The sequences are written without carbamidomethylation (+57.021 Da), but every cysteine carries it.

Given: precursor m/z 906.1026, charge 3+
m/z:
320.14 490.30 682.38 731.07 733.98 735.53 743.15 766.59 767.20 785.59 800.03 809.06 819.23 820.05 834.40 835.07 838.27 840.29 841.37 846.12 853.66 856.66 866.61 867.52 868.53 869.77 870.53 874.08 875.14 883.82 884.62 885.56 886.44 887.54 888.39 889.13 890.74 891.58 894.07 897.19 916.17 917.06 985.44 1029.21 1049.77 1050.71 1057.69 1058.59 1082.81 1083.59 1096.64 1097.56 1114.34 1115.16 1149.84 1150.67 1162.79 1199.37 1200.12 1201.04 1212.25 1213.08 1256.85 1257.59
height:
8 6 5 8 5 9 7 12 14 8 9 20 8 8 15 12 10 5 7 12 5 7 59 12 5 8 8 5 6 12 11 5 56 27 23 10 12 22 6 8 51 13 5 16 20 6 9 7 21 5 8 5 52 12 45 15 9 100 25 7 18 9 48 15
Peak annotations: 490.30 y4 | 886.44 y8 | 985.44 y9 +V | 731.07 b12++ | 809.06 b14++ +GV | 866.61 b15++ +D | 916.17 b16++ +V | 1029.21 b18++ +PE | 1057.69 b19++ +G | 1114.34 b20++ +L | 743.15 b20+++ | 1149.84 b21++ +A | 1256.85 b23++ +VD | 838.27 b23+++ | 320.14 y2 or b3 | 887.54 y8 isotope
Ranked matches:
1) M[Oxidation]DGSQRERLIEEGVDVPEGLAVDW: 0.90
Modified residues: oxidation on M1
Monoisotopic mass: 2715.2810 Da
Bond coverage: 9 of 23
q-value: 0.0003
From protein: Pro-epidermal growth factor (EGF, P01133)
Taxon: Homo sapiens
Precursor neutral mass: 2715.286 Da
Peptide ends: one end was not made by the enzyme

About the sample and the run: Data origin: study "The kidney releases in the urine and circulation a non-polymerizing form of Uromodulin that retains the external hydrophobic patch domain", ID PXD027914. Source organism: Homo sapiens. Recorded for this sample: method: Orbitrap Fusion Lumos, chymotrypsin digest, CID. Proteolysis was carried out with chymotrypsin. Tandem mass spectra were obtained by CID. Fragments were measured at unit resolution, so match them within 0.5 m/z.